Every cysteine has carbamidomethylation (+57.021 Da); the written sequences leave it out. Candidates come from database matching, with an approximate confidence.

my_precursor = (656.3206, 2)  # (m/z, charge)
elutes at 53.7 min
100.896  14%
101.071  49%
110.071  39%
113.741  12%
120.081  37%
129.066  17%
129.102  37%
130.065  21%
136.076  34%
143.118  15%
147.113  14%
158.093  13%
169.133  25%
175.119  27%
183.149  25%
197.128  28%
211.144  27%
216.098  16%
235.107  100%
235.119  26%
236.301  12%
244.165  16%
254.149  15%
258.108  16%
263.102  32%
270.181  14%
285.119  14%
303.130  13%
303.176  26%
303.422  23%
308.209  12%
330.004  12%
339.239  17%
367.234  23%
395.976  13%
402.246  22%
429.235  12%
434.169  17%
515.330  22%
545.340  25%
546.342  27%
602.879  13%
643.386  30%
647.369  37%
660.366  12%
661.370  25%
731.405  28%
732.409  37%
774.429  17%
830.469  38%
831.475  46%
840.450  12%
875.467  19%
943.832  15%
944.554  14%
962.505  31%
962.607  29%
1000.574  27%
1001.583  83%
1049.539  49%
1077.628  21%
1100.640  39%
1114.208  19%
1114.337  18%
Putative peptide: DFSSTMQLVAGR (very high, 99%)
Mods: none
Theoretical neutral mass: 1310.6289 Da
Precursor mass error: -1.7 ppm
Explained intensity: 30%
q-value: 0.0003
Protein: Probable transmembrane protein (Rv1234, O50451)
Organism: Mycobacterium tuberculosis
Neutral mass: 1310.627 Da
Residues the ladder does not order: D1-F2, A10-G11
Peaks accounted for: Imm-Q at 101.071 | Imm-F at 120.081 | y1-NH3 at 158.093 | y1 at 175.119 | a2 at 235.107 | b2 at 263.102 | y3 at 303.176 | y4 at 402.246 | y8-H2O²⁺ at 429.235 | y5 at 515.330 | y6 at 643.386 | y7 at 774.429 | y8 at 875.467 | y9 at 962.505 | y10 at 1049.539

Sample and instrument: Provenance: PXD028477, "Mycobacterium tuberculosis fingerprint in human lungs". Species listed for the study: Homo sapiens and Mycobacterium tuberculosis H37Rv. Recorded for this sample: material: exhaled breath condensate; extract: total protein, trypsin digest. Digestion enzyme: trypsin. The instrument in this experiment was Q Exactive HF-X.